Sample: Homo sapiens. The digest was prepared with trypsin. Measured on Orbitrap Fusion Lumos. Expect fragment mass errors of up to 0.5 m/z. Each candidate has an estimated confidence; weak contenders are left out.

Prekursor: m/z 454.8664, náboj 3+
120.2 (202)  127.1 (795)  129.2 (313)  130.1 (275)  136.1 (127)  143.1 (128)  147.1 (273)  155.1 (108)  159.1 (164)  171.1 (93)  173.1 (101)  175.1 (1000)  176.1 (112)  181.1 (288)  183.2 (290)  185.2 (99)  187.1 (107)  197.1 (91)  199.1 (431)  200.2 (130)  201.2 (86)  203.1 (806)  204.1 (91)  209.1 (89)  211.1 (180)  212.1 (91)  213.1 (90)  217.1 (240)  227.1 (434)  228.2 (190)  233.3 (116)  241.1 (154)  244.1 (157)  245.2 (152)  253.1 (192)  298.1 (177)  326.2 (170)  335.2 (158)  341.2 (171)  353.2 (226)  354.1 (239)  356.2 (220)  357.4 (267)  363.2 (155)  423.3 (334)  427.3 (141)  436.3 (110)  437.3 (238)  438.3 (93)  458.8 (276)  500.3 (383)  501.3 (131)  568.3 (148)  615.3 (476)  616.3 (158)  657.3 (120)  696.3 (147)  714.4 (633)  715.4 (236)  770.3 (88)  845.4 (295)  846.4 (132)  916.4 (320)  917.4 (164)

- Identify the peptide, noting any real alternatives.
  1. EDAMAMVDHCLK, 0.99

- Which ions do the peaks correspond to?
  147.1 = y1, 363.2 = y3, 500.3 = y4, 615.3 = y5, 714.4 = y6, 845.4 = y7, 423.3 = y7²⁺, 916.4 = y8, 458.8 = y8²⁺, 129.2 = y1-H2O, 227.1 = b2-H2O, 298.1 = b3-H2O, 217.1 = a2, 501.3 = y4 isotope, 616.3 = y5 isotope, 715.4 = y6 isotope, 846.4 = y7 isotope, 917.4 = y8 isotope

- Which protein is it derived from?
  Matrin-3 (MATR3, P43243), residues 543 to 554.

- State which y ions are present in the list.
  y1, y3, y4, y5, y6, y7 and y8.

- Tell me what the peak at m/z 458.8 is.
  The peak at m/z 458.8 belongs to y8²⁺, i.e. the last 8 residues (AMVDHCLK), charge 2+.

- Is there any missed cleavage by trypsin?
  Zero.